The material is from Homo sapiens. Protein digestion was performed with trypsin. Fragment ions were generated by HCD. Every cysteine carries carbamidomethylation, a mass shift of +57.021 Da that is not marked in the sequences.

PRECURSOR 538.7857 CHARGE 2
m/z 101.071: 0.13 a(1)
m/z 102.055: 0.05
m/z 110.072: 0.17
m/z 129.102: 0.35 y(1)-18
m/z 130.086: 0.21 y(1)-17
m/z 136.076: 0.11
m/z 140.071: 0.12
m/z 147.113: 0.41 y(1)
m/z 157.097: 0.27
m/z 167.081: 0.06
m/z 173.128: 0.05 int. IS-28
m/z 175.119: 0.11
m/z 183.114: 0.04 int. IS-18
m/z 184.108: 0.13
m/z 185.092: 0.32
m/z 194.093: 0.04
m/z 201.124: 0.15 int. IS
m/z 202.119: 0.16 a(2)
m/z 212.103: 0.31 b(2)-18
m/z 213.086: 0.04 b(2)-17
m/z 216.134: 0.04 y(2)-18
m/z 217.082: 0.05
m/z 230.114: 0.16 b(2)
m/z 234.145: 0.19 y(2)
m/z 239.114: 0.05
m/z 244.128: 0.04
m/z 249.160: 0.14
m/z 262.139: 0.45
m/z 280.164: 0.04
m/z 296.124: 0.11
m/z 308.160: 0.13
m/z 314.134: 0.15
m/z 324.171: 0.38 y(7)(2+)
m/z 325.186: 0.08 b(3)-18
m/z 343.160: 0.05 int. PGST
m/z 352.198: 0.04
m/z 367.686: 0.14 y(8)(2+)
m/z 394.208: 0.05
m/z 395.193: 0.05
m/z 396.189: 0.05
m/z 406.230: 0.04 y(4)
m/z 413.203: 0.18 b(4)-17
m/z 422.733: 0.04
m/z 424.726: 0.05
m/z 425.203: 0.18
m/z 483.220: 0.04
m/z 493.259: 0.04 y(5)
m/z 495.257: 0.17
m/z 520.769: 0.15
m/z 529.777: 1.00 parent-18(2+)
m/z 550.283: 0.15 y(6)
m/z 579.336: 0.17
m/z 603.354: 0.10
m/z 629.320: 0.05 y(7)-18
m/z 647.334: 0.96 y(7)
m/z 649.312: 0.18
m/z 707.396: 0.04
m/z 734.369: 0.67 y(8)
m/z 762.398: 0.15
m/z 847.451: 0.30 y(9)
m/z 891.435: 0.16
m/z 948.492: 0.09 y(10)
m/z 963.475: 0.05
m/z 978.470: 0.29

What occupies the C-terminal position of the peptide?
Lysine (K).

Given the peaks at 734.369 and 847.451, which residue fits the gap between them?
Measured gap 113.082 versus residue mass 113.084: a match to leucine or isoleucine (L/I).

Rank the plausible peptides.
1. QTISPGSTASK - 99%
Further peaks fit a co-eluting peptide: PSELSENTAK, charge 2, m/z 538.27; its peaks: b(2) at 185.092; b(3) at 314.134; y(6) at 649.312; y(7) at 762.398; y(9) at 978.470